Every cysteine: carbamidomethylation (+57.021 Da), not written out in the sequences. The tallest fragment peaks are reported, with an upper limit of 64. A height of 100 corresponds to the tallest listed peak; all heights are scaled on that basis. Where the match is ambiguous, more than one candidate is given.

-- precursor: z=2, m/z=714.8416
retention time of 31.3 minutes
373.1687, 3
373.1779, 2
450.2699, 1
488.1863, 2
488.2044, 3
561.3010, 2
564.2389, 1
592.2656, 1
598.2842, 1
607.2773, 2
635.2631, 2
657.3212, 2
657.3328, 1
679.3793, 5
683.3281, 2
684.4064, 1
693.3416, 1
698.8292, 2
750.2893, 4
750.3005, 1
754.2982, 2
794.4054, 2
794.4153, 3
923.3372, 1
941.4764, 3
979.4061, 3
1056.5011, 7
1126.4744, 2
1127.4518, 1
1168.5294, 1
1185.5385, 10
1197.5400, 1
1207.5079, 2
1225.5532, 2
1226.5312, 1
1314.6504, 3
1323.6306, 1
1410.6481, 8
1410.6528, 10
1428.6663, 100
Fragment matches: y4 450.2699; y6 +TQ 679.3793; y7 +D 794.4054; y8 +F 941.4764; y9 +D 1056.5011; y10 +E 1185.5385; y11^2 +K 657.3212; b3 +DKE 373.1687; b4 +D 488.2044; b5 +F 635.2631; b6 +D 750.2893; b8 +TQ 979.4061; b9 +F 1126.4744; b10 +V 1225.5532; y5-NH3 561.3010; y10-NH3 1168.5294; b10-H2O 1207.5079; a5 607.2773; a10 1197.5400; p 1428.6663
Candidate: DKEDFDTQFVGK (confidence 99%)
PTMs: none
Chemical formula: C63H93N15O23
Matched intensity: 77%
Cleavages seen: 9 of 11
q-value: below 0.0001

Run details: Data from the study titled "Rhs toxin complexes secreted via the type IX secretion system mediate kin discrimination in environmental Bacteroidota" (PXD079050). The sample derives from Chryseobacterium nematophagum. Conditions of this sample: material: culture supernatant (secreted proteins); genotype: wild type; time: overnight culture; extract: TCA precipitation. Enzyme used for proteolysis: trypsin. These spectra were measured on timsTOF HT.